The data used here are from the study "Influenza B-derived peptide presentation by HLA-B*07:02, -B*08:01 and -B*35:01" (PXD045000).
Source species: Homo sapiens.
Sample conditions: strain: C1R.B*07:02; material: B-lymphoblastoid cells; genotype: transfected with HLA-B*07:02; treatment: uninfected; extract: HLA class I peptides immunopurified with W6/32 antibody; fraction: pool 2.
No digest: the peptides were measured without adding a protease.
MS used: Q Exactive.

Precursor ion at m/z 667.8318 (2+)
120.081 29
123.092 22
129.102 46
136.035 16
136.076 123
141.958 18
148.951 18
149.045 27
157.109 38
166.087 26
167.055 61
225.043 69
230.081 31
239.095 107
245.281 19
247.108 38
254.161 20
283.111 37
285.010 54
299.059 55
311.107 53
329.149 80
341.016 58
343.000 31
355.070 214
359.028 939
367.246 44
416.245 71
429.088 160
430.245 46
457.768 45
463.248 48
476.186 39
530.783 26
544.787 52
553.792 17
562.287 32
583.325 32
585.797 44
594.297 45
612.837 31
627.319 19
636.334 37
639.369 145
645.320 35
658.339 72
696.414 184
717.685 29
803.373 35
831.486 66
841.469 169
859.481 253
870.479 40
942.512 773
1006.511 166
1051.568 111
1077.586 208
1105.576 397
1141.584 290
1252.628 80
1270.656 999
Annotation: 166.09 (y1), 329.15 (y2), 476.19 (y3), 254.16 (b2), 367.25 (b3), 696.41 (b6), 859.48 (b7), 430.25 (b7++), 1006.51 (b8), 841.47 (b7-H2O), 942.51 (b8-CH4SO), 1105.58 (b9-CH4SO), 831.49 (a7), 120.08 (F immonium), 136.08 (Y immonium)
Best hit: RPISNKYM[Oxidation]YF
Confidence: 99%
Formula: C62H91N15O16S; Calculated mass: 1333.6489 Da; Precursor mass error: +0.1 ppm; Matched intensity: 34%; Bond coverage: 6 of 9; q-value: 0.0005; Protein match: Box C/D snoRNA protein 1 (ZNHIT6, Q9NWK9); Stretches of unproven order: R1-P2, S4-K6